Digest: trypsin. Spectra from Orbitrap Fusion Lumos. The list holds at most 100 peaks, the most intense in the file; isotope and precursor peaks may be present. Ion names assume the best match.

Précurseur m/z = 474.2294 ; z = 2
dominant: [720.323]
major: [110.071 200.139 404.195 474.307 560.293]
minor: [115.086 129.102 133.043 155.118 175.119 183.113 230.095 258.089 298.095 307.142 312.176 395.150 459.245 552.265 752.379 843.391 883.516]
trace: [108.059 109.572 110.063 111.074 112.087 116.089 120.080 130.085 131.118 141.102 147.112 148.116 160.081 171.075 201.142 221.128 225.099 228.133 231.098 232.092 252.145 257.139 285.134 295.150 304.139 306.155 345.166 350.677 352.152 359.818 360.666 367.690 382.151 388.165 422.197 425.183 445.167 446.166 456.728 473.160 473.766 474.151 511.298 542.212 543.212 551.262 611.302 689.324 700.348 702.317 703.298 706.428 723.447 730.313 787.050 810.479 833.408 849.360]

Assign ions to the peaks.
175.119 y1 +R, 312.176 y2 +H, 459.245 y3 +F, 560.293 y4 +T, 720.323 y5 +C(cam), 360.666 y5^2, 833.408 y6 +L, 228.133 b2 +NL, 388.165 b3 +C(cam), 295.150 y2-17, 702.317 y5-18, 703.298 y5-17, 352.152 y5-17^2, 200.139 a2, 257.139 int. FH-28, 285.134 int. FH, 110.071 immonium H, 112.087 immonium R-17, 120.080 immonium F, 133.043 immonium C(cam), 111.074 immonium H iso1, 201.142 a2 iso1

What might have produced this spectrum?
  NLC(cam)TFHR [confident]